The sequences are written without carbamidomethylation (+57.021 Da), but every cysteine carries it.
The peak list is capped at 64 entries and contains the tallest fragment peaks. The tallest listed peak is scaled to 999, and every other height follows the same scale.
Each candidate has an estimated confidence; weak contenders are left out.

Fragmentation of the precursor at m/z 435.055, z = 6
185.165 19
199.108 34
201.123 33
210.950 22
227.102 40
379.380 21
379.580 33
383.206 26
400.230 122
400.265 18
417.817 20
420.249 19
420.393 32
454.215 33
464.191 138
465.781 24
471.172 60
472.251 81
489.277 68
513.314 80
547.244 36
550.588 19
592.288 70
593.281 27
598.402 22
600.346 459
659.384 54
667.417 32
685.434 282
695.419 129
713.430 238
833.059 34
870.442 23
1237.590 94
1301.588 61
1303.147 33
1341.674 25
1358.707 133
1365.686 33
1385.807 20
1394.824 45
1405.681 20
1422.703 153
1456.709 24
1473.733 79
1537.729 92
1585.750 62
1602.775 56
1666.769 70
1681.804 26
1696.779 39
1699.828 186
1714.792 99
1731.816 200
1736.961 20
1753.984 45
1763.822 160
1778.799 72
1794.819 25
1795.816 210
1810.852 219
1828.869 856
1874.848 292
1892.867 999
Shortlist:
1. SLRDKIPEEDRRKM(ox)QDKCRE [99%]
Mods: oxidation on M14 | Elemental formula: C104H181N37O37S2 | Monoisotopic mass: 2604.2861 Da | Bonds covered: 10 of 19 | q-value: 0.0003 | From protein: Heat shock 70 kDa protein 6 (HSPA6, P17066) | Location: 559-578 | Taxon: Homo sapiens | Order taken from the database: S1-L2, R3-D4, R11-D16, C18-E20
Peak labels: y3+ (464.191), y4+ (592.288), y10+ (1422.703), y11+ (1537.729), y12+ (1666.769), y13+ (1795.816), y14+ (1892.867), b2+ (201.123), b4+ (472.251), b5+ (600.346), b6+ (713.430), y8-NH3++ (547.244), y10-CH4SO+ (1358.707), y10-NH3+ (1405.681), y11-CH4SO+ (1473.733), y12-CH4SO+ (1602.775), y13-CH4SO+ (1731.816), y13-NH3+ (1778.799), y14-CH4SO+ (1828.869), y14-H2O+ (1874.848), b6-H2O+ (695.419), a6+ (685.434), parent++ (1303.147), int. PE-CO (199.108), int. PE (227.102), int. RDK (400.230), int. PEED (471.172), int. LRDK (513.314)

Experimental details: The sample was sourced from Homo sapiens. Peptides were generated by digestion with Glu-C. Instrument of acquisition: Q Exactive. Multiply charged fragments may be listed at their singly charged m/z, since the data were charge-deconvoluted.